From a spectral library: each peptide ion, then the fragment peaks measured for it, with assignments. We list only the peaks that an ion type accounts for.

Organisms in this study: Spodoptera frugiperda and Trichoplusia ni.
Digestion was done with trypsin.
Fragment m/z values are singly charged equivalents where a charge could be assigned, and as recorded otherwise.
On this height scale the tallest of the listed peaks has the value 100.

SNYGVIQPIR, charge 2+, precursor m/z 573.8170
136.0756 18 immonium Y
174.0880 4 a2
175.1189 11 y1
185.0562 5 b2-NH3
202.0824 41 b2
221.0923 6 YG internal
365.1452 5 b3
368.2290 3 y3-NH3
385.2561 29 y3
405.1420 20 b4-NH3
513.3164 15 y4
626.3991 100 y5
725.4649 23 y6
782.4875 100 y7
945.5539 72 y8
How sure: 0.99

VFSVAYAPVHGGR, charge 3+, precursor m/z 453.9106
120.0810 33 immonium F
136.0759 11 immonium Y
159.1128 17 SV-CO internal
169.1346 2 PV-CO internal
175.1187 6 y1
187.1081 13 SV internal
197.1276 1 PV internal
207.1131 12 FS-CO internal
213.6147 5 y4^2
219.1495 33 a2
235.1072 16 FS internal
247.1432 10 b2
258.1448 14 SVA internal
263.1484 2 y5^2
289.1614 7 y3
316.1657 12 b3-H2O
334.1781 5 b3
405.2129 2 FSVA internal
409.1978 1 y4-NH3
426.2197 12 y4
464.2440 8 y9^2
525.2935 4 y5
605.3071 2 y6-NH3
622.3428 100 y6
693.3796 47 y7
856.4396 22 y8
927.4778 32 y9
How sure: 0.99

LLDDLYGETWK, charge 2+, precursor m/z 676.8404
130.0865 2 y1-NH3
136.0755 12 immonium Y
147.1132 4 y1
159.0912 3 immonium W
199.1806 56 a2
227.1755 17 b2
333.1921 10 y2
344.1466 15 LDD internal
434.2402 16 y3
457.2261 10 b4
620.3049 19 y5
783.3615 32 y6
896.4532 12 y7
1011.4881 24 y8
1126.5060 100 y9
1239.5852 17 y10
How sure: 0.99